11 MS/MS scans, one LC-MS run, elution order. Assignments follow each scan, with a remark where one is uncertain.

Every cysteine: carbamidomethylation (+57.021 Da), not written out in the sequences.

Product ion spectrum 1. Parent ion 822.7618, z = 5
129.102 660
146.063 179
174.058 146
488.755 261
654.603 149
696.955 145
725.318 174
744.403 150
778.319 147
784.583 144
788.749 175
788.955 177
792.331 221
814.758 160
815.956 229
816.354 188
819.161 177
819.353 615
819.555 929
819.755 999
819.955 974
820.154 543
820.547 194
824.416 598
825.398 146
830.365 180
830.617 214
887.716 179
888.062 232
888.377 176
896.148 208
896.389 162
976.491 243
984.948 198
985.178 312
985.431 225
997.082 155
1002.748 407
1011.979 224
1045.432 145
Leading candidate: [Acetyl]-MNNKFDALKDDDSGDHDQNEENSTQKDGEKEKTER (possible, 60%)
Peaks accounted for: a1 at 146.06, b1 at 174.06, y8^2+ at 488.76, b18^3+ at 696.96, b12^2+ at 725.32, b6 at 792.33, p-18^5+ at 819.16, p-17^5+ at 819.35, p-17^5+ isotope at 819.56, p-17^5+ 2nd isotope at 819.76, p-17^5+ 3rd isotope at 819.96, y14^2+ at 825.40, y23^3+ at 887.72, y8 at 976.49, y26^3+ at 1002.75, b27^3+ at 1045.43

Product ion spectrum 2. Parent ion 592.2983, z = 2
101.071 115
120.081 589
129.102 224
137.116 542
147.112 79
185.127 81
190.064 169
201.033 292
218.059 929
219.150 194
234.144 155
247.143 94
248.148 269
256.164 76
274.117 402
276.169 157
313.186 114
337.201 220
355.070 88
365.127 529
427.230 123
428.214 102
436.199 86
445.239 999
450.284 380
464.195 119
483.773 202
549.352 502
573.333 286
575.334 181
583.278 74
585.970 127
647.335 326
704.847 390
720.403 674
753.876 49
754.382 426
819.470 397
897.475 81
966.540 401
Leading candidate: GCFVFKPNSK (confident, 99%)
Mass error: -3.0 ppm | From protein: Origin recognition complex subunit 3 (ORC3, Q9UBD5) | Residues whose order the peaks leave open: G1-C2, P7-N8
Peaks accounted for: imm F at 120.08, y1-18 at 129.10, y1 at 147.11, a2 at 190.06, b2 at 218.06, internal FV-28 at 219.15, y2 at 234.14, internal FV at 247.14, internal FK at 276.17, b3 at 365.13, y4-18 at 427.23, y4-17 at 428.21, a4 at 436.20, y4 at 445.24, b4 at 464.20, y8^2+ at 483.77, y5 at 573.33, y6 at 720.40, y7 at 819.47, y8 at 966.54

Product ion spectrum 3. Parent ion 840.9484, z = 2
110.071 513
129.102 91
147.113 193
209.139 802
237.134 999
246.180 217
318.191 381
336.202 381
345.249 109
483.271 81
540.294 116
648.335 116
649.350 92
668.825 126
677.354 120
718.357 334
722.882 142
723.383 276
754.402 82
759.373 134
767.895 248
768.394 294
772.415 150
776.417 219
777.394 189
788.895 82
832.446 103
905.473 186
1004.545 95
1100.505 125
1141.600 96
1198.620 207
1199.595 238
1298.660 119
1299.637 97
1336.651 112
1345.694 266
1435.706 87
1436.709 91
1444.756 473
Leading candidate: HVVFGHVKEGMDVVK (confident, 99%)
Mass error: +0.3 ppm | From protein: Peptidyl-prolyl cis-trans isomerase F, mitochondrial (PPIF, P30405) | Residues whose order the peaks leave open: K8-E9, G10-D12
Peaks accounted for: imm H at 110.07, y1-18 at 129.10, y1 at 147.11, a2 at 209.14, b2 at 237.13, y2 at 246.18, b3-18 at 318.19, b3 at 336.20, y3 at 345.25, b4 at 483.27, b5 at 540.29, y6 at 648.34, b12^2+ at 668.83, b6 at 677.35, b13^2+ at 718.36, y13^2+ at 722.88, y7-18 at 759.37, b14^2+ at 767.90, b14^2+ isotope at 768.39, y14^2+ at 772.42, b7 at 776.42, y8 at 905.47, y9 at 1004.55, y10 at 1141.60, y11 at 1198.62, b12 at 1336.65, y12 at 1345.69, b13 at 1435.71, b13 isotope at 1436.71, y13 at 1444.76

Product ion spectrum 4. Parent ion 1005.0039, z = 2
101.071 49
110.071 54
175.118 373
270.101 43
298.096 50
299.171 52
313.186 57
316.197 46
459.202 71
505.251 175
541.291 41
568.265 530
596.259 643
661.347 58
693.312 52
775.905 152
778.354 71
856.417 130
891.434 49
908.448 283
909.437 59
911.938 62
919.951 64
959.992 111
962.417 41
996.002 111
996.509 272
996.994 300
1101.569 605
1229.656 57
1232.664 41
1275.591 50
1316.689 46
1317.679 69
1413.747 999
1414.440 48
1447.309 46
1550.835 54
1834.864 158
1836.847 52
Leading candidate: GLQCHPSKPLLASCGLDR (confident, 99%)
Mass error: -2.5 ppm | From protein: WD repeat-containing protein 74 (WDR74, Q6RFH5) | Residues whose order the peaks leave open: G1-L2, P9-L10, A12-D17
Peaks accounted for: imm Q at 101.07, imm H at 110.07, y1 at 175.12, internal CH-28 at 270.10, internal CH at 298.10, b3 at 299.17, internal PSK at 313.19, b4 at 459.20, a5 at 568.27, b5 at 596.26, b6 at 693.31, y14^2+ at 775.91, y7 at 778.35, y8 at 891.43, b8 at 908.45, b17-17^2+ at 909.44, y16^2+ at 919.95, p-18^2+ at 996.00, y10 at 1101.57, y11 at 1229.66, y12 at 1316.69, y13 at 1413.75, b17 at 1834.86

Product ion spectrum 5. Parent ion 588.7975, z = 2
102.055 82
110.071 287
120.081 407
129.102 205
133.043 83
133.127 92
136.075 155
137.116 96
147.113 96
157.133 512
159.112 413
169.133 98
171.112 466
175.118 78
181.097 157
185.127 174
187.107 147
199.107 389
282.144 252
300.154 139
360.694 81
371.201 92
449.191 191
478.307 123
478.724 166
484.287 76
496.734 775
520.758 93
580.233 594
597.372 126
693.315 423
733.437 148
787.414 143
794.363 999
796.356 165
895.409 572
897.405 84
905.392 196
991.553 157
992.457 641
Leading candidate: AIPTTIMNCR (confident, 99%)
Mass error: +1.1 ppm | From protein: PH domain leucine-rich repeat-containing protein phosphatase 1 (PHLPP1, O60346) | Residues whose order the peaks leave open: A1-I2, N8-C9
Peaks accounted for: imm C(cam) at 133.04, a2 at 157.13, internal PT-28 at 171.11, y1 at 175.12, internal PT-18 at 181.10, b2 at 185.13, internal PT at 199.11, internal PTT-18 at 282.14, internal PTT at 300.15, y3 at 449.19, y8^2+ at 496.73, y4 at 580.23, y5 at 693.32, y6 at 794.36, y7 at 895.41, y8 at 992.46

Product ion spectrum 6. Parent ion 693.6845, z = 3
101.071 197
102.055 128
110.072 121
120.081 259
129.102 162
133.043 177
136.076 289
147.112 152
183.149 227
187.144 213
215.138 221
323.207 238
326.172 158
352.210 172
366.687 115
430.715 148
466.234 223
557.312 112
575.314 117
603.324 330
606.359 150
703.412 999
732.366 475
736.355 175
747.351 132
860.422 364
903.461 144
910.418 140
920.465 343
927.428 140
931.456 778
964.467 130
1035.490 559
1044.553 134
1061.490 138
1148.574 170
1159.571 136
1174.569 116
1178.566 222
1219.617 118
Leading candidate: ARDLFEQALDGCPPKYAK (confident, 99%)
Mass error: +3.0 ppm | From protein: Pre-mRNA-splicing factor SYF1 (XAB2, Q9HCS7) | Residues whose order the peaks leave open: A1-F5, G11-C12, P14-A17
Peaks accounted for: imm Q at 101.07, imm E at 102.06, imm F at 120.08, y1-18 at 129.10, imm C(cam) at 133.04, imm Y at 136.08, y1 at 147.11, internal PPK at 323.21, y6^2+ at 352.21, b6^2+ at 366.69, b7^2+ at 430.72, b8^2+ at 466.23, b5 at 603.32, y5 at 606.36, y6 at 703.41, b6 at 732.37, b7 at 860.42, a8 at 903.46, y8 at 920.47, b8 at 931.46, y9 at 1035.49, b9 at 1044.55, y10 at 1148.57, b10 at 1159.57, y11 at 1219.62

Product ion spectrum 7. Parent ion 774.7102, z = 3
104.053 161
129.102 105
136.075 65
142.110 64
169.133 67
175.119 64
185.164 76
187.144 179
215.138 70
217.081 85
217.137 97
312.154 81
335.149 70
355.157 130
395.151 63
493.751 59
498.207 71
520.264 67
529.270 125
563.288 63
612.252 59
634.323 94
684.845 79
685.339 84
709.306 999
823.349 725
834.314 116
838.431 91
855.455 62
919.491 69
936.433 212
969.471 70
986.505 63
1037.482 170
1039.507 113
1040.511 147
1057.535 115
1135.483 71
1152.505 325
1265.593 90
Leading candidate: QQKVELEMAIDTLNPNYCR (confident, 99%)
Mass error: -2.4 ppm | From protein: DNA-directed RNA polymerase III subunit RPC5 (POLR3E, Q9NVU0) | Residues whose order the peaks leave open: Q1-E7
Peaks accounted for: imm M at 104.05, imm Y at 136.08, y1 at 175.12, internal TL-28 at 187.14, internal TL at 215.14, internal DT at 217.08, y2 at 335.15, y5^2+ at 355.16, b8^2+ at 493.75, y3 at 498.21, b9-18^2+ at 520.26, b9^2+ at 529.27, y4 at 612.25, b11-18^2+ at 634.32, b12-18^2+ at 684.85, b12-17^2+ at 685.34, y5 at 709.31, y6 at 823.35, b7-17 at 838.43, b7 at 855.46, y7 at 936.43, y8 at 1037.48, b9-17 at 1040.51, b9 at 1057.54, y9-17 at 1135.48, y9 at 1152.51, y10 at 1265.59

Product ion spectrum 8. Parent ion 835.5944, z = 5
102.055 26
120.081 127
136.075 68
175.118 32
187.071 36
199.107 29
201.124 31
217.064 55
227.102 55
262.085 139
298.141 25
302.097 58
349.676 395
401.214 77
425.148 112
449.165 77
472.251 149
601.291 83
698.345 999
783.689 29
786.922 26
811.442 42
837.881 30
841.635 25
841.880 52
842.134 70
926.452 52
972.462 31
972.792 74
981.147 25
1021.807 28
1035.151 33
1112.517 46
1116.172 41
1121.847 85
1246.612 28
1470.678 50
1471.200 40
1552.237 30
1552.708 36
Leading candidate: M[Oxidation]NYSDAIVWLKEHDVKKEDGTFYEFGEDIPEAPER (probable, 90%)
Mass error: +1.0 ppm | From protein: Asparagine--tRNA ligase, cytoplasmic (NARS1, O43776) | Residues whose order the peaks leave open: M1-N2, S4-E24, G26-E27, P33-E34
Peaks accounted for: imm E at 102.06, imm F at 120.08, imm Y at 136.08, y1 at 175.12, internal DA at 187.07, internal PE-28 at 199.11, internal PE at 227.10, b2 at 262.09, internal PEA at 298.14, internal EDG at 302.10, y6^2+ at 349.68, y3 at 401.21, b3 at 425.15, internal FGED at 449.17, y4 at 472.25, y5 at 601.29, y6 at 698.35, y8 at 926.45, b24^3+ at 972.46, b24^3+ isotope at 972.79, y10 at 1112.52, b28^3+ at 1121.85

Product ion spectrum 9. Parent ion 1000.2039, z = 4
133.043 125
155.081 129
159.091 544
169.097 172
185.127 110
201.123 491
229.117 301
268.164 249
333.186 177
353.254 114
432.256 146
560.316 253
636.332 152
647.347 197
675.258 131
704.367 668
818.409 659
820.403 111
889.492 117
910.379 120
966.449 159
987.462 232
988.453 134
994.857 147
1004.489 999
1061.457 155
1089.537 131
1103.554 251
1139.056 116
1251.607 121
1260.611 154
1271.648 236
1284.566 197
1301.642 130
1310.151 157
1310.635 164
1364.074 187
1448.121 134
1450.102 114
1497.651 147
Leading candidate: DIMEDAIDNRLDSKEWPYCSQCPAVWNGSGAVSAR (probable, 90%)
Mass error: +0.9 ppm | From protein: Syntaxin-binding protein 3 (STXBP3, O00186) | Residues whose order the peaks leave open: D1-I2, M3-A6, I7-W16, P17-C22, P23-A24, G30-A31, S33-R35
Peaks accounted for: imm C(cam) at 133.04, imm W at 159.09, internal PA at 169.10, internal AI at 185.13, a2 at 201.12, b2 at 229.12, internal PAV at 268.16, y3 at 333.19, y4 at 432.26, y6 at 560.32, y13^2+ at 636.33, y7 at 647.35, b6 at 675.26, y8 at 704.37, y9 at 818.41, b16^2+ at 966.45, y10-17 at 987.46, y10 at 1004.49, y11 at 1103.55, y13 at 1271.65, b22^2+ at 1364.07, b24^2+ at 1448.12, b25^2+ at 1497.65

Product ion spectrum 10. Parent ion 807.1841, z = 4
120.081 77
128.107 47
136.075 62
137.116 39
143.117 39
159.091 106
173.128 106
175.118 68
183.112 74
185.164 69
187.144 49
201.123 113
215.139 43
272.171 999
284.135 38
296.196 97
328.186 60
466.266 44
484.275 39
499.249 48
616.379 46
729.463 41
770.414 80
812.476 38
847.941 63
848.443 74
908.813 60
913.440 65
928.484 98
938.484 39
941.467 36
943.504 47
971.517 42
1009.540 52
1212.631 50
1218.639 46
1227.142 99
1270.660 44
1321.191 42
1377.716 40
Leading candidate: VTLTSPWPRPLPWPGNTLGQVGTPGTKDPR (probable, 90%)
Mass error: -0.7 ppm | From protein: GH3 domain-containing protein (GHDC, Q8N2G8) | Residues whose order the peaks leave open: V1-T2, T4-S5, P6-W13, P14-L18, G19-V21, G22-T23, P24-D28
Peaks accounted for: imm W at 159.09, a2 at 173.13, y1 at 175.12, b2-18 at 183.11, internal TL-28 at 187.14, b2 at 201.12, internal TL at 215.14, y2 at 272.17, b3-18 at 296.20, b5-18 at 484.28, internal PGTKD at 499.25, y7 at 770.41, y17^2+ at 847.94, y17^2+ isotope at 848.44, y25^3+ at 908.81, y9 at 928.48, y27^3+ at 971.52, y10-18 at 1009.54, y12 at 1212.63

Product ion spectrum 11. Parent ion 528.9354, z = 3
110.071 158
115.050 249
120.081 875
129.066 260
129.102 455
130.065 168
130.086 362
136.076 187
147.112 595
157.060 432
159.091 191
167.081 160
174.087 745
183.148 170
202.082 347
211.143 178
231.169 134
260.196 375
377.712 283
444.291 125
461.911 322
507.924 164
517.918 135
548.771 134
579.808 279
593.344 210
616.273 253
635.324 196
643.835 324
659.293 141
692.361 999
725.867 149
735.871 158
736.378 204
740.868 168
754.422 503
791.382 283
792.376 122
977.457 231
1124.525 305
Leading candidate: NSPQFRFDWFLK (confident, 99%)
Mass error: -2.6 ppm | From protein: SWI/SNF-related matrix-associated actin-dependent regulator of chromatin subfamily A member 5 (SMARCA5, O60264) | Residues whose order the peaks leave open: F5-D8, W9-F10
Peaks accounted for: imm F at 120.08, y1-18 at 129.10, y1-17 at 130.09, y1 at 147.11, imm W at 159.09, a2 at 174.09, b2 at 202.08, y2 at 260.20, y10^3+ at 461.91, y8^2+ at 579.81, y4 at 593.34, y9-17^2+ at 635.32, y9^2+ at 643.84, y10^2+ at 692.36, y11^2+ at 735.87, y11^2+ isotope at 736.38, internal PQFRFD at 791.38

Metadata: organism=Homo sapiens. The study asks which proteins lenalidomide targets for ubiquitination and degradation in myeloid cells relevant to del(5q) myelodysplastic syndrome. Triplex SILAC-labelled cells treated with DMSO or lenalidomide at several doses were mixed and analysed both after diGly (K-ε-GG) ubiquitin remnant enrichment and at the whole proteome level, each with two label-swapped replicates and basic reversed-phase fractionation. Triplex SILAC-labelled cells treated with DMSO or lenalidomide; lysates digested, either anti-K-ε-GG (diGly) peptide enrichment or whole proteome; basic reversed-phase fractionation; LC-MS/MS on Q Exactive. Cleavage enzyme: trypsin. Precursors were fragmented using HCD.